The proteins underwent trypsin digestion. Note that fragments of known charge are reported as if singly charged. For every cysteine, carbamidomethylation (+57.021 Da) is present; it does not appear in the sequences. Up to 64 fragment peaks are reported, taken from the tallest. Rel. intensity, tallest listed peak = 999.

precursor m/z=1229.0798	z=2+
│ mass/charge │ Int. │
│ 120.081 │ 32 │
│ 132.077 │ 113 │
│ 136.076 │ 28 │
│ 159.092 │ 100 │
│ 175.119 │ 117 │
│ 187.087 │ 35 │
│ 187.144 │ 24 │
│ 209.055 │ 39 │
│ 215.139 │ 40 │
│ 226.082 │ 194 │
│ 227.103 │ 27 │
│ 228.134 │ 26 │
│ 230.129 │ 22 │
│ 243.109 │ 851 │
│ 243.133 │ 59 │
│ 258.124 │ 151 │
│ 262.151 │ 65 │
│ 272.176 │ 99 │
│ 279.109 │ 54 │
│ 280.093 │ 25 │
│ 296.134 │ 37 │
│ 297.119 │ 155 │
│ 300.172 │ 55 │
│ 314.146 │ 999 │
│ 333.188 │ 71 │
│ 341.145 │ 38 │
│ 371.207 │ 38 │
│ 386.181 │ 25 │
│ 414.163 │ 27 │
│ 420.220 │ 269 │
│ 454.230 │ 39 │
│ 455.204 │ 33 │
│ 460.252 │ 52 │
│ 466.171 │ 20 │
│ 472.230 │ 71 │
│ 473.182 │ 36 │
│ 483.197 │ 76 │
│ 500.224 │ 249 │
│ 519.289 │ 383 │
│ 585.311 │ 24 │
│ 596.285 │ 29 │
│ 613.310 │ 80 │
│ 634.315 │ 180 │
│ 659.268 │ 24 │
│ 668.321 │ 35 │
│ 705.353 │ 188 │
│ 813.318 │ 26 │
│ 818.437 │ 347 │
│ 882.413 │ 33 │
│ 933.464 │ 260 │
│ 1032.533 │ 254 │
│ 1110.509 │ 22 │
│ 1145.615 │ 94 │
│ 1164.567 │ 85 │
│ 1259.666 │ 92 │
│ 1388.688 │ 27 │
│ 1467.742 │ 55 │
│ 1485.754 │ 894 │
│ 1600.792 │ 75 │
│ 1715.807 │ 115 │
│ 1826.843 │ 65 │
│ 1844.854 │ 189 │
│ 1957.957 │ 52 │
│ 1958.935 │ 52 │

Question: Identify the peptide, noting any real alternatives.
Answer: NQAWIEDDPENIVDLADVSASR
Est. probability: 0.99

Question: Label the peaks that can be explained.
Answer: 314.146 = b3, 1485.754 = y14, 243.109 = b2, 519.289 = y5, 818.437 = y8, 420.220 = y4, 933.464 = y9, 1032.533 = y10, 500.224 = b4, 226.082 = b2-NH3, 1844.854 = y17, 705.353 = y7, 634.315 = y6, 297.119 = b3-NH3, 258.124 = AW internal, 175.119 = y1, 1715.807 = y16, 159.092 = immonium W, 272.176 = WI-CO internal, 1145.615 = y11, 1259.666 = y12, 613.310 = b5, 483.197 = b4-NH3, 1600.792 = y15, 472.230 = a4, 333.188 = y3, 1826.843 = y17-H2O, 262.151 = y2, 243.133 = IE internal, 300.172 = WI internal, 1467.742 = y14-H2O, 215.139 = IE-CO internal, 454.230 = PENI internal, 341.145 = PEN internal, 371.207 = AWI internal, 296.134 = b3-H2O, 668.321 = PENIVD internal, 596.285 = b5-NH3, 227.103 = PE internal, 228.134 = NI internal, 386.181 = QAW internal, 585.311 = a5, 230.129 = AW-CO internal

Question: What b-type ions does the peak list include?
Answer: b2, b3, b4 and b5.

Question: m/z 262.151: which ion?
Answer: The peak at m/z 262.151 comes from y2, that is, the last 2 residues (SR), charge 1+.

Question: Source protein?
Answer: RRP12-like protein (LOC118274901, A0A9R0EWI9, Spodoptera frugiperda), residues 1166 to 1187; number of other genes with the same peptide: 1.